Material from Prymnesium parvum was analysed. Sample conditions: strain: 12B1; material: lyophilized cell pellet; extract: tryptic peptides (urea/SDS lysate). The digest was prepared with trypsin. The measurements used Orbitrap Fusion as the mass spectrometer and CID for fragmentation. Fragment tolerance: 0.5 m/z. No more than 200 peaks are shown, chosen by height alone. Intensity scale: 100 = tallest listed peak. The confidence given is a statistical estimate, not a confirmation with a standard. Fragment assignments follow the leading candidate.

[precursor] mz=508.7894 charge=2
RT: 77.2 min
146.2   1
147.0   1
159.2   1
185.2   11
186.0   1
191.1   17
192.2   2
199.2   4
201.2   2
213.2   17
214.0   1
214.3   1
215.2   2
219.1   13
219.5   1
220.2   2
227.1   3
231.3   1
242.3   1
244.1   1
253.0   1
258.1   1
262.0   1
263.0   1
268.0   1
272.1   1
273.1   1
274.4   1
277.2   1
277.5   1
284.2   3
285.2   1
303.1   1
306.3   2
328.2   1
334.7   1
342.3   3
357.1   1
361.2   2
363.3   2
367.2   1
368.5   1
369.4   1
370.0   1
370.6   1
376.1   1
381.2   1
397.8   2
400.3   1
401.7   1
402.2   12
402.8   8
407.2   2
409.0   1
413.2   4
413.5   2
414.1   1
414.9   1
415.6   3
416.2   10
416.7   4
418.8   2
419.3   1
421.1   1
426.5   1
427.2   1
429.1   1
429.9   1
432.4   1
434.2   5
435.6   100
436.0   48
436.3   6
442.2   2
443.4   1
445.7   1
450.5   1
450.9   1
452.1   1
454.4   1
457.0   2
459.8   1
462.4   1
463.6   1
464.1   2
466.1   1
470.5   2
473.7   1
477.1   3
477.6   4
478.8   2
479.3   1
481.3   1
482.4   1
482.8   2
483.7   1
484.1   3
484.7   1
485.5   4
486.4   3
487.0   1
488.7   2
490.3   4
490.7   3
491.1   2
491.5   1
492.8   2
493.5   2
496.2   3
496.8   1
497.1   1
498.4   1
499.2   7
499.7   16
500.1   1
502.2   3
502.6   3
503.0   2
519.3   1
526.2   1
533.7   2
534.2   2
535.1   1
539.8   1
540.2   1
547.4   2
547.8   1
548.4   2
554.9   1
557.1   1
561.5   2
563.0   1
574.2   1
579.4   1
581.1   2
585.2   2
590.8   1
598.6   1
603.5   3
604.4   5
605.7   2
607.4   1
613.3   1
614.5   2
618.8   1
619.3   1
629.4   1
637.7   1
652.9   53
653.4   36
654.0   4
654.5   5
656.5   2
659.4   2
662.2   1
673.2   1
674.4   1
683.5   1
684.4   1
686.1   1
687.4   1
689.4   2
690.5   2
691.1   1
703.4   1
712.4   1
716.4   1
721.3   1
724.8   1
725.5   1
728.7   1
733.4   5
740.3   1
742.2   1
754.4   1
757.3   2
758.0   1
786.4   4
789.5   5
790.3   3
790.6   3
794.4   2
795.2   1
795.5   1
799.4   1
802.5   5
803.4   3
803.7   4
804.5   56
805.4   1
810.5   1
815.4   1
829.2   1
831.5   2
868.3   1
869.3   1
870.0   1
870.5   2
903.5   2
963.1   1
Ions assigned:
y(5) 604.4
y(6) +E 733.4
y(7) +A 804.5
y(7) 2+ 402.8
b(2) +LV 213.2
b(3) +A 284.2
b(4) +E 413.2
b(8) 870.5
y(7)-H2O 786.4
a(2) 185.2
a(5) 442.2
p-H2O 2+ 499.7
y(7) 13C 805.4
Rank 1: LVAEGWTLK, firm
Modifications: none; Formula: C48H77N11O13; Mass error: -5.9 ppm; Share of listed intensity explained: 19%; Bond coverage: 4 of 8; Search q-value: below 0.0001; Source protein: Rab-GAP TBC domain-containing protein (AB1Y20_022268, A0AB34JGK5); Taxon: Prymnesium parvum; Precursor neutral mass: 1015.564 Da; Residues whose order the peaks leave open: L1-V2, G5-L8